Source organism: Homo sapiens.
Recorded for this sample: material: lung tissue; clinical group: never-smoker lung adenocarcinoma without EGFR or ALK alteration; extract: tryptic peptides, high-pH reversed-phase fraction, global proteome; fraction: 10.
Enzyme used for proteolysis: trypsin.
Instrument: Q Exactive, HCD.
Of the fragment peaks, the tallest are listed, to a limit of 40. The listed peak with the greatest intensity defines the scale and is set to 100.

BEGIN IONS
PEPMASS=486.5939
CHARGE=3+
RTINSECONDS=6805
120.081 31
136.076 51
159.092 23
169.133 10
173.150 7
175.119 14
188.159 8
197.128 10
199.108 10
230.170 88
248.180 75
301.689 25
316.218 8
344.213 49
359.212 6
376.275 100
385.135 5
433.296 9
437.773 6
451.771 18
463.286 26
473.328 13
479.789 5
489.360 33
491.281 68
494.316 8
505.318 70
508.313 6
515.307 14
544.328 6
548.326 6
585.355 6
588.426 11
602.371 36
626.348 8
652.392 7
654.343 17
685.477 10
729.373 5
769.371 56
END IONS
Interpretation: [TMT6plex]-NFYDSPEK[TMT6plex]
Conf.: 99%
Modifications: a TMT 6/10/11-plex tag on the N-terminus and a TMT 6/10/11-plex tag on K8
Chemical formula: C61[13C]8H102N12[15N]2O20
Theoretical neutral mass: 1456.7604 Da
Mass error: -0.4 ppm
Explained intensity: 66%
Bonds covered: 7 of 7
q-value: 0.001
From protein: NADH dehydrogenase [ubiquinone] 1 beta subcomplex subunit 5, mitochondrial (NDUFB5, O43674)
Location: 124-131
Order not fixed by the main ion series: none
Ions assigned:
imm F 120.08
imm Y 136.08
whole tag 230.17
y3^2+ 301.69
a1 316.22
b1 344.21
y1 376.28
a2 463.29
b2 491.28
y2 505.32
y3 602.37
a3 626.35
b3 654.34
b4 769.37